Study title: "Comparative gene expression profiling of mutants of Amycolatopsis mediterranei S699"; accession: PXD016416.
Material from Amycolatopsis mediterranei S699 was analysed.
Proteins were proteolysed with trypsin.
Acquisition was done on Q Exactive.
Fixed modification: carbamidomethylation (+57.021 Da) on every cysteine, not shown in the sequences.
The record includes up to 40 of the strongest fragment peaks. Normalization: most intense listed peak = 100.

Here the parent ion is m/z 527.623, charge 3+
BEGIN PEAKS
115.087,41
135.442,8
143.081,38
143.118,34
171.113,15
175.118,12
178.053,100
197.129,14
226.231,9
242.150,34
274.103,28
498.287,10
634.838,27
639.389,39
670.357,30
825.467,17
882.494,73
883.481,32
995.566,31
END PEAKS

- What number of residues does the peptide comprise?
  Length: 15 residues.

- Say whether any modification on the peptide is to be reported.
  Nope.

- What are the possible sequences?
  AAVASGELGWLHTLR (confidence 99%)

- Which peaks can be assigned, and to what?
  175.118 = y(1) | 639.389 = y(5) | 825.467 = y(6) | 882.494 = y(7) | 995.566 = y(8) | 498.287 = y(8) 2+ | 634.838 = y(11) 2+ | 670.357 = y(12) 2+ | 143.081 = b(2) | 242.150 = b(3) | 115.087 = a(2) | 143.118 = int AV-CO | 171.113 = int AV | 274.103 = int SGE

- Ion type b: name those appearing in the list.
  b2 and b3.

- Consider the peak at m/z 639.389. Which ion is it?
  The m/z 639.389 peak is y(5), meaning the last 5 residues (LHTLR), charge 1+.

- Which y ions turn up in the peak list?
  y1, y5, y6, y7, y8, y11 and y12.